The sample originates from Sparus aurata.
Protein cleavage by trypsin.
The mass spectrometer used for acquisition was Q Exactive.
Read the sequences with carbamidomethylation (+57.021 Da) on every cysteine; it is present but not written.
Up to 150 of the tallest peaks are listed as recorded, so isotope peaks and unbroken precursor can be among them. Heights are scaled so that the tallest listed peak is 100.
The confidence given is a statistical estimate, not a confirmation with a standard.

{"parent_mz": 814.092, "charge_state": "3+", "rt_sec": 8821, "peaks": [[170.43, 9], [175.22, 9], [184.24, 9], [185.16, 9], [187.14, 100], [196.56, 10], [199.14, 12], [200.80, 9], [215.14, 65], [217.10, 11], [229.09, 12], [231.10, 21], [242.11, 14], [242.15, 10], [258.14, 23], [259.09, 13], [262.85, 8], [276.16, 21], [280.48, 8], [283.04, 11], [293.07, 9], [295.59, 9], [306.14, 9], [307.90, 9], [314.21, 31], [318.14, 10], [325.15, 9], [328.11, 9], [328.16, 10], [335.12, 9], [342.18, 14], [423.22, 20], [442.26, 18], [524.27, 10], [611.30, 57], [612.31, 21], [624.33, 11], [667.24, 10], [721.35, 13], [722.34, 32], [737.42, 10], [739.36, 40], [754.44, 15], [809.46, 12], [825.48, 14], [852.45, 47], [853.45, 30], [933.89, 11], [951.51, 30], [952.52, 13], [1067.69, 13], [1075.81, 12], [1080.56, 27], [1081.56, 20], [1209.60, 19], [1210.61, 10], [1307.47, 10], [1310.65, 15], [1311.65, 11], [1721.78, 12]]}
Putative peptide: TLVVNNLAFSATEEVLQSTFEK
Confidence: secure
Modifications: none
Molecular formula: C109H174N26O37
Bond coverage: 14 of 21
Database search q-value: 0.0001
Protein match: Nucleolin (ncl, A0A671Z3U5)
Residues: 449-470
Species: Sparus aurata
Residues the ladder does not order: T1-L2, V4-L7, F9-A11, E21-K22
Ion assignments: [(187.14, "a2"), (215.14, "b2"), (611.30, "y5"), (852.45, "y7"), (739.36, "y6"), (722.34, "y6-NH3"), (314.21, "b3"), (853.45, "y7 isotope"), (951.51, "y8"), (1080.56, "y9"), (258.14, "y2-H2O"), (231.10, "int TE"), (612.31, "y5 isotope"), (276.16, "y2"), (1081.56, "y9 isotope"), (423.22, "y3"), (1209.60, "y10"), (754.44, "b7"), (1310.65, "y11"), (825.48, "b8"), (342.18, "int NNL"), (259.09, "int EE"), (952.52, "y8 isotope"), (721.35, "y6-H2O"), (229.09, "int NN"), (199.14, "int VV"), (624.33, "b6-NH3"), (1311.65, "y11 isotope"), (1210.61, "y10 isotope"), (524.27, "y4"), (737.42, "b7-NH3"), (242.15, "int LQ"), (328.16, "int VNN")]